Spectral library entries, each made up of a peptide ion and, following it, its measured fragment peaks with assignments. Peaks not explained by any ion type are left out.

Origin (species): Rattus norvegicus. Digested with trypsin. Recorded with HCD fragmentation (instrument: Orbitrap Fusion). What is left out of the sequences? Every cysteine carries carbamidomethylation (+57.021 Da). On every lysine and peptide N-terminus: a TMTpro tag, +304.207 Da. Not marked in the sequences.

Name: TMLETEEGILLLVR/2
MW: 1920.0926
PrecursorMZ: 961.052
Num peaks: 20
175.119 80 y1
305.215 48 cleaved tag
378.267 16 a1
387.271 9 y3
406.262 100 b1
500.355 8 y4
537.303 25 b2
622.388 12 a3
650.385 16 b3
779.428 23 b4
783.545 45 y7
880.475 10 b5
912.588 27 y8
1009.518 19 b6
1142.677 21 y10
1195.583 23 b8
1271.720 17 y11
1308.663 8 b9
1384.803 14 y12
1515.834 9 y13
Assignment confidence: secure, 99%

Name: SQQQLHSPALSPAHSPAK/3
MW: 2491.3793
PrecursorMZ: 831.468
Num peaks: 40
169.097 5 internal-PA
225.098 18 internal-HS
257.124 6 internal-QQ
305.214 16 cleaved tag
306.157 4 internal-PAH
369.213 9 internal-SPAL
392.246 10 b1
393.188 8 internal-HSPA
413.249 5 y5-H2O^2
422.254 9 y5^2
451.320 41 y1
506.299 9 y7^2
513.786 24 b6^2
520.305 13 b2
522.356 7 y2
548.296 6 b7-H2O^2
557.302 37 b7^2
605.828 8 b8^2
619.409 100 y3
641.347 14 b9^2
648.363 19 b3
690.401 7 y11^2
697.887 7 b10^2
706.441 51 y4
732.398 11 b11-H2O^2
741.408 5 b11^2
776.422 40 b4
825.451 14 b13^2
843.499 15 y5
889.505 40 b5
914.540 5 y6
998.568 9 a6
1011.589 20 y7
1026.563 21 b6
1085.601 6 a7
1098.622 7 y8
1113.595 8 b7
1379.796 6 y11
1463.802 5 b11-H2O
1466.821 5 y12
Assignment confidence: secure, 99%

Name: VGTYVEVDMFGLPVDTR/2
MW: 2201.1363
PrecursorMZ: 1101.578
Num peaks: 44
136.076 2 imm Y
158.092 4 y1-NH3
169.134 3 internal-PV-CO
175.119 11 y1
197.128 2 internal-PV
229.118 1 internal-VE
258.156 3 y2-H2O
259.140 5 y2-NH3
276.167 100 y2
305.215 14 cleaved tag
312.156 5 internal-PVD
336.138 1 internal-MFG
374.167 3 y3-NH3
376.288 17 a1
391.194 2 y3
404.283 23 b1
413.203 2 internal-PVDT
461.305 7 b2
534.357 2 a3
544.342 2 b3-H2O
562.352 9 b3
570.289 5 y5-NH3
587.315 10 y5
697.421 3 a4
700.399 2 y6
707.405 2 b4-H2O
725.416 9 b4
757.421 3 y7
796.490 1 a5
824.484 6 b5
904.490 2 y8
953.527 6 b6
1035.529 14 y9
1036.533 14 y9 iso1
1052.596 2 b7
1093.073 1 parent-NH3^2
1150.557 2 y10
1151.560 2 y10 iso1
1167.621 5 b8
1249.625 2 y11
1250.627 3 y11 iso1
1298.663 1 b9
1299.665 1 b9 iso1
1378.668 1 y12
Assignment confidence: secure, 99%